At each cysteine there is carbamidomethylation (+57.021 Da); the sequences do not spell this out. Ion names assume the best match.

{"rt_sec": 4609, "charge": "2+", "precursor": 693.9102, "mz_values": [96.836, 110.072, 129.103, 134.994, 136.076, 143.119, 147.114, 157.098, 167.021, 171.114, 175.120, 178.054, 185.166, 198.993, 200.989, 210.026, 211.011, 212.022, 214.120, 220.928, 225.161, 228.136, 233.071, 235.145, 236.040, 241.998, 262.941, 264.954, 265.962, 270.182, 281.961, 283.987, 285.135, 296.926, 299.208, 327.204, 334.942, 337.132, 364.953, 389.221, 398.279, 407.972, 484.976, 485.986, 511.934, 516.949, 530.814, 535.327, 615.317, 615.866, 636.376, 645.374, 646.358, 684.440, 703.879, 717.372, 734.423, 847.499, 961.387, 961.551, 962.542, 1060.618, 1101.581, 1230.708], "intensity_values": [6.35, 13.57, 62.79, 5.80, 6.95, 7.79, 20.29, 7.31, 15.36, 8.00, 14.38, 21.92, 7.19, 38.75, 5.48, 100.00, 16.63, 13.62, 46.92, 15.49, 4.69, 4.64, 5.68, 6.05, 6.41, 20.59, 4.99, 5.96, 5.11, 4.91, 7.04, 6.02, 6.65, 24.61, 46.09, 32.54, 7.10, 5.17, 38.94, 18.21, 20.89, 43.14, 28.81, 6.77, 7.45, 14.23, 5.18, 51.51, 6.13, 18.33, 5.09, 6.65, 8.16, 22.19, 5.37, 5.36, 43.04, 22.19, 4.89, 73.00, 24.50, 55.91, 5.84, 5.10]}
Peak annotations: 147.114: y1 +K, 535.327: y4 +PYK, 734.423: y6 +AQ, 961.551: y8 +NI, 1060.618: y9 +V, 530.814: y9^2, 615.866: y11^2 +GL, 157.098: b2 +GV, 214.120: b3 +G, 327.204: b4 +L, 646.358: y5-17, 636.376: b7-17, 129.103: a2, 299.208: a4, 270.182: internal VGL, 389.221: internal PYK, 136.076: imm(Y)
Interpretation: GVGLVNIAQPYKK (confidence 99%)
Elemental formula: C64H107N17O17; Precursor error: +2.0 ppm; Intensity explained: 43%; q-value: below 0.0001; Residues whose order the peaks leave open: G1-V2, N6-I7, A8-Q9, P10-K12

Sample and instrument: Proteins were proteolysed with trypsin. Which instrument? Q Exactive.